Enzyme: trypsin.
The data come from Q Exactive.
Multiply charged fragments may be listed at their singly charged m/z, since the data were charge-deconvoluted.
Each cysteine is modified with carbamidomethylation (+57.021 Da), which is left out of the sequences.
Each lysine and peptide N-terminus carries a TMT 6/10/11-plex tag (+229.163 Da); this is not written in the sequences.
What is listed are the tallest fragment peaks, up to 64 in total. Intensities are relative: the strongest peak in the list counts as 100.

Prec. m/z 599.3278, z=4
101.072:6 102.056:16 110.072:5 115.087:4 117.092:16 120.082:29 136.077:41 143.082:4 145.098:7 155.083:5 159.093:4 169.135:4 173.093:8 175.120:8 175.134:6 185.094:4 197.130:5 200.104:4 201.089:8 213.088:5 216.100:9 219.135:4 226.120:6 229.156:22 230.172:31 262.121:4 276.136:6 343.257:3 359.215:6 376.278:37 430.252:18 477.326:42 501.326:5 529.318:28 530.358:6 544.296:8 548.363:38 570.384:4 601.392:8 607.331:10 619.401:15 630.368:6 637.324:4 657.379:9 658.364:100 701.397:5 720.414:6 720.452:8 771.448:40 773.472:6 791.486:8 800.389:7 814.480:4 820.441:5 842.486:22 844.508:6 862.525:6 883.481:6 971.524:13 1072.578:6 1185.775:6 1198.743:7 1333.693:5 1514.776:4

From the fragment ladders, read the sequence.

Precursor neutral mass is 2393.282 Da (m/z 599.3278, charge state 4+).

With water plus a proton (19.018) as the starting point, the y ladder from the C-terminus reads:
y1 376.278: +357.260 = K(+229.16)
y2 477.326: +101.048 = T
y3 548.363: +71.037 = A
y4 619.401: +71.038 = A
y5 720.452: +101.051 = T
y6 791.486: +71.034 = A
y7 862.525: +71.039 = A
What is left from the last y ion to MH+: 1531.76 = residues not identified by this step

b ladder, read from the N-terminal end, beginning with a proton (1.007):
b1 359.215: +358.208 = perhaps E, after taking off the terminal +229.16
b2 430.252: +71.037 = A
b3 529.318: +99.066 = V
b4 658.364: +129.046 = E
b5 771.448: +113.084 = L/I
b6 842.486: +71.038 = A
b7 971.524: +129.038 = E
b8 1072.578: +101.054 = T
b10 1333.693: +261.115 = a gap that may be F + N (this step gives no order)

Between the cleavages of b 1333.693 and y 862.525, by the precursor mass: 199.08 = a gap that may be A + Q (this step gives no order)

So far the sequence reads <358.208>AVELAET<261.115><199.08>AATAATK, with masses in place of the unread parts. Each L may be isoleucine.

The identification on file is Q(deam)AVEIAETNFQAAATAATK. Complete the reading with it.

358.208: (tmt)-Q(deam), 358.206 by calculation
261.115: NF, 261.111 by calculation
199.08: QA, 199.096 by calculation
The whole peptide comes to 2393.284 Da, against 2393.282 measured.

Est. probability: 99%
Marked peaks: 101.072 immonium Q | 102.056 immonium E | 115.087 internal-AA-CO | 120.082 immonium F | 143.082 internal-AA | 145.098 internal-AT-CO | 155.083 internal-AT-H2O | 173.093 internal-AT | 200.104 internal-QA | 201.089 internal-AE | 216.100 internal-TN | 230.172 cleaved tag | 262.121 internal-NF | 276.136 internal-FQ | 359.215 b1 | 376.278 y1 | 430.252 b2 | 477.326 y2 | 501.326 a3 | 529.318 b3 | 530.358 y3-H2O | 548.363 y3 | 601.392 y4-H2O | 619.401 y4 | 630.368 a4 | 658.364 b4 | 720.452 y5 | 771.448 b5 | 773.472 y6-H2O | 791.486 y6 | 842.486 b6 | 844.508 y7-H2O | 862.525 y7 | 971.524 b7 | 1072.578 b8 | 1333.693 b10 | 1514.776 b12-H2O